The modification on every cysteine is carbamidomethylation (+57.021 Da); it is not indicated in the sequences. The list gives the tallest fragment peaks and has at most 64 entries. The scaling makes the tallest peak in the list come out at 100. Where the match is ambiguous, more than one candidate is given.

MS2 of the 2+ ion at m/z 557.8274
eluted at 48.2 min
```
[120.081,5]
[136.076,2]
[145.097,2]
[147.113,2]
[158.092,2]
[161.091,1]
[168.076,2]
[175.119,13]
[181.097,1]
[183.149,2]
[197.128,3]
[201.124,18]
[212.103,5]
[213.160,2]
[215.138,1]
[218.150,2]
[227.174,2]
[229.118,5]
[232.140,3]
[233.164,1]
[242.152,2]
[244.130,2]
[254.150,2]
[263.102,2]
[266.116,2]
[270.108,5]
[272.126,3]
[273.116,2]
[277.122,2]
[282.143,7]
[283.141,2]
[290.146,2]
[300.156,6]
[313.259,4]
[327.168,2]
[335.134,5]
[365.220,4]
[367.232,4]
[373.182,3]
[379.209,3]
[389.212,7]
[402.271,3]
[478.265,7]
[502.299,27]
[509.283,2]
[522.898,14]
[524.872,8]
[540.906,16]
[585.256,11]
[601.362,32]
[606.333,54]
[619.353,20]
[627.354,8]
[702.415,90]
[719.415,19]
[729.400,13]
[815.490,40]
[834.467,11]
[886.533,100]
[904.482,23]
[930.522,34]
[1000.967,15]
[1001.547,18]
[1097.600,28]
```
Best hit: EVALTVLVDR
Match probability: 99%
Next best: none
Molecular formula: C49H87N13O16
Calculated mass: 1113.6394 Da
Precursor error: +0.8 ppm
Bond coverage: 8 of 9
Organism: Chlamydomonas reinhardtii
Neutral mass: 1113.640 Da
Residues whose order the peaks leave open: E1-V2
What each peak is: {"y8": 886.53, "y6": 702.42, "y7": 815.49, "y5": 601.36, "y4": 502.30, "a2": 201.12, "y1": 175.12, "y3": 389.21, "b3-H2O": 282.14, "b3": 300.16, "b2": 229.12, "int. LT-H2O": 197.13, "y1-NH3": 158.09, "y2": 290.15, "int. VL": 213.16, "y2-NH3": 273.12, "int. LT": 215.14}

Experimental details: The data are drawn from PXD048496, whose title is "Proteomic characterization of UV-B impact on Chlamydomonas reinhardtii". The sample was obtained from Chlamydomonas reinhardtii. Conditions of this sample: material: cells, membrane-enriched pellet; treatment: control (UV-B blocked); time: 16 h; medium: High Salt Medium. The proteins underwent trypsin digestion. Which instrument? Q Exactive HF.